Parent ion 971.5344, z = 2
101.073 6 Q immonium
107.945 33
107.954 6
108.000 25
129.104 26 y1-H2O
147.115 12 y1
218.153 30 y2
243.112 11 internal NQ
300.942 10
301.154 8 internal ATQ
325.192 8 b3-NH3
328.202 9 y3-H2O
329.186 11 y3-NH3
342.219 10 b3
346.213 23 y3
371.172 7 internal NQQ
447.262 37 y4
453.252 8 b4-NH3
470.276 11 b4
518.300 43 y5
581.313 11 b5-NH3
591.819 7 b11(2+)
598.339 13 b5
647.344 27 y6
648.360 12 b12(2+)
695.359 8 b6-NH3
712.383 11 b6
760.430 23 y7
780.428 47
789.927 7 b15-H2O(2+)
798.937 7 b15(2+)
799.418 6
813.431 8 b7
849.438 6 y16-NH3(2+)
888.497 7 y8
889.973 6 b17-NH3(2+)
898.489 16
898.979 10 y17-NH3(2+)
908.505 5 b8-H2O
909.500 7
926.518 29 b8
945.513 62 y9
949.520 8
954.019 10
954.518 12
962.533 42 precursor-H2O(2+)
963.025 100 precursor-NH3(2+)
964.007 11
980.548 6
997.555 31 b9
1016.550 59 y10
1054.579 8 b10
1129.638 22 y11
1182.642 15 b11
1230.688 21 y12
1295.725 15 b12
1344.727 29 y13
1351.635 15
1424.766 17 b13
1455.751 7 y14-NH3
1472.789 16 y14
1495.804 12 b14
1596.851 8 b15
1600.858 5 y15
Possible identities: {"KVNQQNTLAGQLEATQAK": "99%"}
Elemental formula: C81H140N26O29
Precursor error: +13.5 ppm
Bonds covered: 15 of 17
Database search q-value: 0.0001
Protein: NlpC/P60 family protein (RAK27_06755, A0AAW9JUT5)
Species: Carnobacterium maltaromaticum
Observed mass: 1941.054 Da
Residues whose order the peaks leave open: K1-N3

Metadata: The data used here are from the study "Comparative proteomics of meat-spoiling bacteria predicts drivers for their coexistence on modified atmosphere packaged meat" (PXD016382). Sample conditions: material: bacterial cells; medium: meat simulation medium; time: exponential growth phase. Peptides were produced with trypsin as the protease. Data were collected with HCD fragmentation on Q Exactive HF-X.